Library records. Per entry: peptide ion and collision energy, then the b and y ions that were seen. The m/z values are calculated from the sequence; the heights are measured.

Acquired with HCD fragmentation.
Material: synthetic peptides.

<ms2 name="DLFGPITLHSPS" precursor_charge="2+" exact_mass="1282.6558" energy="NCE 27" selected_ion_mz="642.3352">
<x>528.280 908.484 229.118 426.235 851.462 641.325 1055.552 454.745 376.187 203.103 433.208 427.194 540.278 290.135 1081.568 754.409 643.345 589.814 106.050 994.536 744.393 541.287 530.261 584.822 857.477</x>
<ab>100 98 87 80 65 36 34 31 31 30 28 20 13 12 7 6 4 3 3 3 3 3 2 2 1</ab>
<annotation>"y10++" "y9" "b2" "y8++" "y8" "y6" "y10" "y9++" "b3" "y2" "b4" "y4" "y5" "y3" "b10" "y7" "b6" "b11++" "y1" "b9" "b7" "b10++" "b5" "y11++" "b8"</annotation>
</ms2>

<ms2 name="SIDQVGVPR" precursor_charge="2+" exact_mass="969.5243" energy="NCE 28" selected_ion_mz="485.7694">
<x>770.416 428.262 527.330 272.172 201.123 655.389 444.209 316.150 371.240 543.277 175.119 385.711 699.367 600.299 328.198 442.253 883.500</x>
<ab>100 81 39 26 24 23 10 9 5 4 3 1 1 1 1 1 1</ab>
<annotation>"y7" "y4" "y5" "y2" "b2" "y6" "b4" "b3" "y3" "b5" "y1" "y7++" "b7" "b6" "y6++" "y8++" "y8"</annotation>
</ms2>

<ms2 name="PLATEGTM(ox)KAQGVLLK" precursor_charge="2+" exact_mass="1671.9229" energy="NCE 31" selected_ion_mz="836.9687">
<x>282.181 211.144 260.197 373.281 731.900 147.113 512.271 788.442 856.561 1016.508 529.371 383.229</x>
<ab>100 88 54 52 51 51 25 21 20 17 15 13</ab>
<annotation>"b3" "b2" "y2" "y3" "y14++" "y1" "b5" "y15++" "y8" "b10" "y5" "b4"</annotation>
</ms2>

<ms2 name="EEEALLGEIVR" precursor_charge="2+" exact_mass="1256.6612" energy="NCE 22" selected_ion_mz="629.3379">
<x>573.336 686.420 572.256 799.504 259.092 685.340 459.172 870.541 387.271 999.583 516.314 388.135 175.119 274.187 500.295 400.255 435.774 742.362 984.488 871.404 564.817 1083.557 343.713 1128.626</x>
<ab>100 58 19 18 13 12 10 10 9 9 8 8 8 8 3 1 1 1 1 1 1 1 1 1</ab>
<annotation>"y5" "y6" "b5" "y7" "b2" "b6" "b4" "y8" "y3" "y9" "y4" "b3" "y1" "y2" "y9++" "y7++" "y8++" "b7" "b9" "b8" "y10++" "b10" "y6++" "y10"</annotation>
</ms2>

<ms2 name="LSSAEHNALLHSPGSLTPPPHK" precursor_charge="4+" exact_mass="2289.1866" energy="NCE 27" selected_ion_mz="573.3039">
<x>575.330 751.373 201.123 478.277 288.169 147.113 697.364 381.224 807.915 676.378 630.820 707.857 572.629 627.833 338.692</x>
<ab>100 47 46 38 35 31 18 18 17 15 15 15 11 6 5</ab>
<annotation>"y5" "b15++" "b2" "y4" "y5++" "y1" "y20+++" "y3" "b16++" "y6" "b12++" "b14++" "b17+++" "y12++" "y6++"</annotation>
</ms2>

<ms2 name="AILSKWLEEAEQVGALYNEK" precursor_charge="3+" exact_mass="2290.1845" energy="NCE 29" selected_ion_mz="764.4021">
<x>794.404 893.473 553.262 185.128 390.198 666.346 737.383 1270.668 812.503 941.545 1141.625 1021.531 1070.588 635.838 535.798 298.213 571.316 699.419 699.867 1398.726 1054.039 749.401 385.245 1150.574 513.340 276.155 147.113 1221.611 997.497 447.240 777.912 889.933 953.981 471.276 511.269 1479.696</x>
<ab>100 30 22 20 17 16 16 9 9 9 9 9 9 7 7 6 5 5 5 4 4 4 4 4 4 3 3 2 2 2 1 1 1 1 1 1</ab>
<annotation>"y7" "y8" "y4" "b2" "y3" "y5" "y6" "b11" "b7" "b8" "b10" "y9" "b9" "b11++" "b9++" "b3" "b10++" "b6" "b12++" "b12" "y18++" "b13++" "b4" "y10" "b5" "y2" "y1" "y11" "y17++" "y8++" "b14++" "y15++" "y16++" "b8++" "y9++" "y13"</annotation>
</ms2>

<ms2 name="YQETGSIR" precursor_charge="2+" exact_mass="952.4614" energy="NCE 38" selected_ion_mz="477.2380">
<x>662.347 533.304 175.119 432.257 292.129 790.405 375.235 288.203</x>
<ab>100 55 46 27 20 19 8 4</ab>
<annotation>"y6" "y5" "y1" "y4" "b2" "y7" "y3" "y2"</annotation>
</ms2>

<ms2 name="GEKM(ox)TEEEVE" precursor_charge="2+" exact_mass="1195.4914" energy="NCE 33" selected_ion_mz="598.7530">
<x>148.060 247.129 950.377 821.335 475.692 692.292 411.171 462.202 187.071 563.249 1049.446 315.166 346.650 1010.435 376.171 505.214 570.242</x>
<ab>100 58 48 18 15 14 10 9 9 8 7 7 3 3 1 1 1</ab>
<annotation>"y1" "y2" "b8" "b7" "b8++" "b6" "b7++" "b4" "b2" "b5" "b9" "b3" "b6++" "y8" "y3" "y4" "y9++"</annotation>
</ms2>

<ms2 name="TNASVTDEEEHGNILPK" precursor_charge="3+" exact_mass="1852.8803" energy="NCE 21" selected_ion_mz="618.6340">
<x>784.384 691.333 740.868 819.902 244.166 216.098 287.135 583.296 640.810 374.167 147.113 473.235</x>
<ab>100 49 34 26 22 13 11 9 9 7 3 2</ab>
<annotation>"y14++" "y12++" "y13++" "y15++" "y2" "b2" "b3" "y10++" "y11++" "b4" "y1" "b5"</annotation>
</ms2>

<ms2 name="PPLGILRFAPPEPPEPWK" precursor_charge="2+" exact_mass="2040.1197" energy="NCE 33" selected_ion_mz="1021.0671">
<x>1288.741 753.393 430.245 1611.889 965.593 1076.541 806.448 644.874 972.541 147.113 333.192 656.340 693.401 478.302 1062.646 979.488 882.436</x>
<ab>100 83 58 52 39 32 15 10 10 10 9 8 7 7 6 6 6</ab>
<annotation>"b12" "y6" "y3" "b15" "b9" "y9" "b15++" "b12++" "y17++" "y1" "y2" "y5" "b13++" "b5" "b10" "y8" "y7"</annotation>
</ms2>

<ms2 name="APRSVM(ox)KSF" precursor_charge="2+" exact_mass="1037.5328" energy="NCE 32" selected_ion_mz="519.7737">
<x>658.334 437.234 253.118 786.429 511.299 166.086 393.718 381.213 412.230 484.255 329.671 325.198 967.503 873.461 169.097</x>
<ab>100 78 54 41 36 27 22 16 6 5 4 4 3 3 3</ab>
<annotation>"b6" "b8++" "y2" "b7" "b5" "y1" "b7++" "y3" "b4" "y8++" "b6++" "b3" "y8" "b8" "b2"</annotation>
</ms2>

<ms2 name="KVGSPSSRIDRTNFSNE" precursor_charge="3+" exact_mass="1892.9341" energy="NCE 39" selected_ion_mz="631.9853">
<x>833.893 883.427 761.866 867.396 148.060 262.103 805.382 228.171 1095.506 349.135 982.422 626.307 669.823 514.280 713.339 496.204 643.341 400.225 285.192 372.224</x>
<ab>100 66 22 18 9 8 6 5 5 4 3 3 2 2 2 1 1 1 1 1</ab>
<annotation>"y15++" "y16++" "y13++" "y7" "y1" "y2" "y14++" "b2" "y9" "y3" "y8" "y10++" "y11++" "b10++" "y12++" "y4" "b7" "b8++" "b3" "b4"</annotation>
</ms2>

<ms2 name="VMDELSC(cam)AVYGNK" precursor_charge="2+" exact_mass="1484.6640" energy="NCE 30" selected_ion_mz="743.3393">
<x>898.409 481.241 147.113 1255.562 1011.493 318.177 811.377 346.143 231.116 651.346 1140.535 580.309 261.156 475.186 1386.603</x>
<ab>100 70 65 58 43 36 36 35 28 24 19 19 18 16 14</ab>
<annotation>"y8" "y4" "y1" "y11" "y9" "y3" "y7" "b3" "b2" "y6" "y10" "y5" "y2" "b4" "y12"</annotation>
</ms2>

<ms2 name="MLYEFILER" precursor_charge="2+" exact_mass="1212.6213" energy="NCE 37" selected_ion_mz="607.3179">
<x>969.504 677.398 806.441 175.119 245.132 530.330 417.246 1082.588 304.162 408.195 537.238 339.203</x>
<ab>100 71 54 38 36 22 21 17 10 6 1 1</ab>
<annotation>"y7" "y5" "y6" "y1" "b2" "y4" "y3" "y8" "y2" "b3" "b4" "y5++"</annotation>
</ms2>